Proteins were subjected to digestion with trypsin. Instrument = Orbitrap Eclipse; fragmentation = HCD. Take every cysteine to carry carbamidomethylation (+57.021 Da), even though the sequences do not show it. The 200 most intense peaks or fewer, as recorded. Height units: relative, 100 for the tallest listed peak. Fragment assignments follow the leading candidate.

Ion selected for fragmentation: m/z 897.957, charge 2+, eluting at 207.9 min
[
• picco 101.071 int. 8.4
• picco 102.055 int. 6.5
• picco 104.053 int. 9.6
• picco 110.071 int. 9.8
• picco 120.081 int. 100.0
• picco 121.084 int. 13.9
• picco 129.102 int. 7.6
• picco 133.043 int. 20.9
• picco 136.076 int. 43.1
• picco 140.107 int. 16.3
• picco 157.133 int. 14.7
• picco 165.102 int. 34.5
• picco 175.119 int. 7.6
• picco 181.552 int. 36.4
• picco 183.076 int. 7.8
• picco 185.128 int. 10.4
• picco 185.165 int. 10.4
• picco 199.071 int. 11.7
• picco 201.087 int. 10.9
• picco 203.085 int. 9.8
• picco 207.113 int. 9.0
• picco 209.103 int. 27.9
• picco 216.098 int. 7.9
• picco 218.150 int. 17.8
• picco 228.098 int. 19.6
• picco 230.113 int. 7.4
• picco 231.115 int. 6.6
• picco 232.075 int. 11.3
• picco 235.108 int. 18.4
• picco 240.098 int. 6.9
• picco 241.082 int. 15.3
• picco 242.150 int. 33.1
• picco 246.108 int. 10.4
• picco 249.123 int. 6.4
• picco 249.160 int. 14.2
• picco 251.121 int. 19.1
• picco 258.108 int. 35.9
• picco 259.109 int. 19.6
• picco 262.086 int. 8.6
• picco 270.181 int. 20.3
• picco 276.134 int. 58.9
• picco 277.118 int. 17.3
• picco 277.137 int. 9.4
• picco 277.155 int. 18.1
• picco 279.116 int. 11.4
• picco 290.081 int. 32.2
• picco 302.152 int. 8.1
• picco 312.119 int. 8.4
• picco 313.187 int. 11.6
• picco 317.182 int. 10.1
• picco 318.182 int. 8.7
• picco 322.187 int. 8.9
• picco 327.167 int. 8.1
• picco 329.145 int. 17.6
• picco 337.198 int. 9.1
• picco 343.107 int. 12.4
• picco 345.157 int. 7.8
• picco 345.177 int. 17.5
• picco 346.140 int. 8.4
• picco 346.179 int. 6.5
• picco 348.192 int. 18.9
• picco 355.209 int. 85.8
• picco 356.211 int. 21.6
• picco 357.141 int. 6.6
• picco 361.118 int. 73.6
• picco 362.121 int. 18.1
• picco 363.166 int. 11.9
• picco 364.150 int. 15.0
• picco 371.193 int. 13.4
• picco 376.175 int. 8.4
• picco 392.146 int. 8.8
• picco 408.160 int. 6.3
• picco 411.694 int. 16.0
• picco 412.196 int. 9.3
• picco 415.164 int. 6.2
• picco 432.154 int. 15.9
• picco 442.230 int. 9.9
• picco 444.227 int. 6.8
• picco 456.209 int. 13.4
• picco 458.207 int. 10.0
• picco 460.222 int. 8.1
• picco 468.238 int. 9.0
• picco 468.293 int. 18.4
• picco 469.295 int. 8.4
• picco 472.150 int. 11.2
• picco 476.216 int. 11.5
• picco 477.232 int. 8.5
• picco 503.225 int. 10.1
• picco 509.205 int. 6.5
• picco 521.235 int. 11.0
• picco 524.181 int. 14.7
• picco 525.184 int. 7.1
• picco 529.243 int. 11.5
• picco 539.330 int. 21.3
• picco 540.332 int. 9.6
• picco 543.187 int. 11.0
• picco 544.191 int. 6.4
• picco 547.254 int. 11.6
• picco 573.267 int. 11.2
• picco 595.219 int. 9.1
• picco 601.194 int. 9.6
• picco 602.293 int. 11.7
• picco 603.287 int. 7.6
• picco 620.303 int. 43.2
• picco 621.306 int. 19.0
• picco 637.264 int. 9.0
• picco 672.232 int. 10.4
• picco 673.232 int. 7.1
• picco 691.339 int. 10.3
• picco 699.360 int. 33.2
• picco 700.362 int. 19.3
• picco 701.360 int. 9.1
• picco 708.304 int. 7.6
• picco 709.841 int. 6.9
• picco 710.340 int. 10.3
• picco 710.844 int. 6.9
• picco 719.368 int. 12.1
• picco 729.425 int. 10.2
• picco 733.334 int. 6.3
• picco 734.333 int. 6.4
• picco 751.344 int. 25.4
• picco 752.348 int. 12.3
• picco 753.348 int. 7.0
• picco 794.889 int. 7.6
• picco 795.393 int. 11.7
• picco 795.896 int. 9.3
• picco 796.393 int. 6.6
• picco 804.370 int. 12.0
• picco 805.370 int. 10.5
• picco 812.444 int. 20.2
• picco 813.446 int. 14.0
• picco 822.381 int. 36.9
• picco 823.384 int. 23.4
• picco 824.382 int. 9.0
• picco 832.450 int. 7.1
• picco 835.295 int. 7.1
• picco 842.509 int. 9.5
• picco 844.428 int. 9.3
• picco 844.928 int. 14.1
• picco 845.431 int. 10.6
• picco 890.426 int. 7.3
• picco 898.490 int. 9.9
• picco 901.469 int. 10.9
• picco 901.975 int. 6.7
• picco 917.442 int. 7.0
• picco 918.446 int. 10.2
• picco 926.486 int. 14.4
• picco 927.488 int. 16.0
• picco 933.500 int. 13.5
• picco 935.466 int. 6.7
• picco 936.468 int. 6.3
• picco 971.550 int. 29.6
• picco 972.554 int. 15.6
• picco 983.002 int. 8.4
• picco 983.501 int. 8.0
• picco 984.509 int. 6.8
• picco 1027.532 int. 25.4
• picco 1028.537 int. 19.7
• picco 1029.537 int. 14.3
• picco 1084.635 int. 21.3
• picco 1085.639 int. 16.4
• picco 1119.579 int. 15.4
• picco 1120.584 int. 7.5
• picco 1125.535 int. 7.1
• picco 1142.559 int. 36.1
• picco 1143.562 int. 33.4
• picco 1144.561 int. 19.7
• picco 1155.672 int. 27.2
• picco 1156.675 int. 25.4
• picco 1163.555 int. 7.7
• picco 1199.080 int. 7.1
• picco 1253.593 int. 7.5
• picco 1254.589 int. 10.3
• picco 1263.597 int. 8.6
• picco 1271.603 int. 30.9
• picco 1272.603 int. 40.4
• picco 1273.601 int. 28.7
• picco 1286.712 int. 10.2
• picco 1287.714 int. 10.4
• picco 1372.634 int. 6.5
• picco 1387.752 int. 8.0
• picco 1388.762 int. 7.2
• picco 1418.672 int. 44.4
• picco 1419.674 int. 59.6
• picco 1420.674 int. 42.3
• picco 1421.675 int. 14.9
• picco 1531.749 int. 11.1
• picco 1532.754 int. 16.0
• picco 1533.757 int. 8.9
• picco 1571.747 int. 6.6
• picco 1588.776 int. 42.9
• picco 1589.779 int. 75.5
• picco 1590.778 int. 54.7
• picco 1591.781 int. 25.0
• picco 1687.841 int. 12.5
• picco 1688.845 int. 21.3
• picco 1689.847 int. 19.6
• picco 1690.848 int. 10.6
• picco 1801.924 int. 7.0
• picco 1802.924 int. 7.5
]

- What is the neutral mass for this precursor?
  Applying (m/z − 1.00728) × 2 yields 1793.899 Da.

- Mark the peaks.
  y1 175.12
y6 729.43
y7 842.51
y8 971.55
y9 1084.64
y10 1155.67
y11 1286.71
y12 1387.75
b2 279.12
b3 408.16
b4 509.21
b12-H2O 1418.67
b13-H2O 1531.75
a2 251.12
immonium Q 101.07
immonium E 102.06
immonium M 104.05
immonium F 120.08
immonium F+i 121.08
y8+i 972.55
y9+i 1085.64
y10+i 1156.68
y11+i 1287.71
y12+i 1388.76
b12-H2O+i 1419.67
b12-H2O+2i 1420.67
b12-H2O+3i 1421.68
b13-H2O+i 1532.75
b13-H2O+2i 1533.76

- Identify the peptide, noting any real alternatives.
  {"MFETMAIEIEQLLAR": "high, 99%"}
Another precursor seems to contribute: FQSSAVMALQEACEAYLVGLFEDTNLCAIHAK/4 at m/z 897.43, with y2 218.15, b2 276.13, y3 355.21, b3 363.17, y4 468.29, b5 521.24, y5 539.33, b6 620.30, y6 699.36, b7 751.34, y7 812.44, b8 822.38, y8 926.49, b9 935.47, y9 1027.53, y10 1142.56, b12 1263.60, y11 1271.60, y14 1588.78, y15 1687.84